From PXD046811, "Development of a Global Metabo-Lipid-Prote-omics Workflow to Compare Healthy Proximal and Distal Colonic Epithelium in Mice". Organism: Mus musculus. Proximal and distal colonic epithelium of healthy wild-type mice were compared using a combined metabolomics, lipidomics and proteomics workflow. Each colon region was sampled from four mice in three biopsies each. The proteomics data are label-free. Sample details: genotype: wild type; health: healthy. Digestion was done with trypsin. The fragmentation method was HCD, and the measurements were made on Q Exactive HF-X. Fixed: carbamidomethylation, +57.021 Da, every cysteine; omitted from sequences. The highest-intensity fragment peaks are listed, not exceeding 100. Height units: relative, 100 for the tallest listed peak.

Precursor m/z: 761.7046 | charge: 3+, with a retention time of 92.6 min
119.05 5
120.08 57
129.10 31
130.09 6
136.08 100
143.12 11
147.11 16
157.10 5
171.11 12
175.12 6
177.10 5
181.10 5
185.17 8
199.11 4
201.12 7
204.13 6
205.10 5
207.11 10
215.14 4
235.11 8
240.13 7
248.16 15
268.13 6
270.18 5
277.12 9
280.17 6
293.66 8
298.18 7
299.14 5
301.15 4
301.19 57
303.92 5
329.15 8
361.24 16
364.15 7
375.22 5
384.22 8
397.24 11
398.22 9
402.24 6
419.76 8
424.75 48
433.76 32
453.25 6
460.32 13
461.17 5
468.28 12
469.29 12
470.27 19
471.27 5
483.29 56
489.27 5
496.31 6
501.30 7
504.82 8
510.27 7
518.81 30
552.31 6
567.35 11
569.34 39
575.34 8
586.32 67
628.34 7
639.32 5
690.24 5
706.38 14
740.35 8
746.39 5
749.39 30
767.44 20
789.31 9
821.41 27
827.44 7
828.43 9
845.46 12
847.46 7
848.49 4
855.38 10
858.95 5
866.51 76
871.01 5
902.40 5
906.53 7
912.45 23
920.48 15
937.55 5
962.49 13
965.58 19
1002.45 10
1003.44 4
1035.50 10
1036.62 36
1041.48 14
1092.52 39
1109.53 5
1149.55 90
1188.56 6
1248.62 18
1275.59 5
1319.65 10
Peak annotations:
ion	m/z
y1	147.11
y2	204.13
y3	301.19
y4	402.24
y5	489.27
y6	586.32
y6^2+	293.66
y7	749.39
y8	912.45
y9	1041.48
y10	1188.56
y11	1275.59
y15^2+	855.38
b7	746.39
b8	845.46
y1-18	129.10
y1-17	130.09
y4-18	384.22
b2-17	240.13
b2-18^2+	120.08
b8-18	827.44
b8-17	828.43
int(SFE)	364.15
imm Y	136.08
Match: QKGFLDGVYSFEYYPSTPGK (prob. 99%)
Modifications: none | Precursor error: +1.1 ppm | Matched intensity: 33% | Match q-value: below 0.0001 | Source protein: Filamin-B (Flnb, Q80X90) | Protein's organism: Mus musculus | Precursor neutral mass: 2282.092 Da | Stretches of unproven order: Q1-L5, D6-G7
Probable second peptide in the scan: KQNVVPTVVAVGGDVDMDVLTK (3+, m/z 762.08): y2 248.16, y3 361.24, y4 460.32, b4 470.27, b5 569.34, y5 575.34, y6 706.38, b7 767.44, y7 821.41, b8 866.51, y8 920.48, b9 965.58, y9 1035.50, y10 1092.52, y11 1149.55, y12 1248.62, y13 1319.65